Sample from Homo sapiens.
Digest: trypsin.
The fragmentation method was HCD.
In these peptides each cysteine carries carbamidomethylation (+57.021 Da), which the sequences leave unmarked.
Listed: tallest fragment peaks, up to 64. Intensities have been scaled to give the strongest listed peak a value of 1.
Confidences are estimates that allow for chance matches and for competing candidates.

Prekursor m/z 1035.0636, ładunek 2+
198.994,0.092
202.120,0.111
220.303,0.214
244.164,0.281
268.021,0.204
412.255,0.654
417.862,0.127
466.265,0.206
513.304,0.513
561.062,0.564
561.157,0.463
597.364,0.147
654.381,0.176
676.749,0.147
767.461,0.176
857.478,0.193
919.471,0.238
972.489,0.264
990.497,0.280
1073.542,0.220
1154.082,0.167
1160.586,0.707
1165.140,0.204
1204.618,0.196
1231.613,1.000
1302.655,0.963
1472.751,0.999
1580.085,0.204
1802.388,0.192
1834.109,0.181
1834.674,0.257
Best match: LPVSSLGLAASTN(deam)GSSITPAPK
Est. probability: 99%
Runners-up: none close
Elemental formula: C90H153N23O32
Theoretical neutral mass: 2068.1052 Da
Precursor mass error: +3.6 ppm
Intensity explained: 63%
Backbone bonds with an ion: 11 of 21
From protein: AT-rich interactive domain-containing protein 3A (ARID3A, Q99856)
Protein positions: 375-396
Organism: Homo sapiens
Neutral mass: 2068.113 Da
Order taken from the database: L1-L6, G14-I17, P19-A20, P21-K22
Labelled peaks: 244.164: y2, 412.255: y4, 466.265: b5-18, 513.304: y5, 597.364: b6, 654.381: b7, 767.461: b8, 857.478: y9, 972.489: y10, 1073.542: y11, 1160.586: y12, 1231.613: y13, 1302.655: y14, 1472.751: y16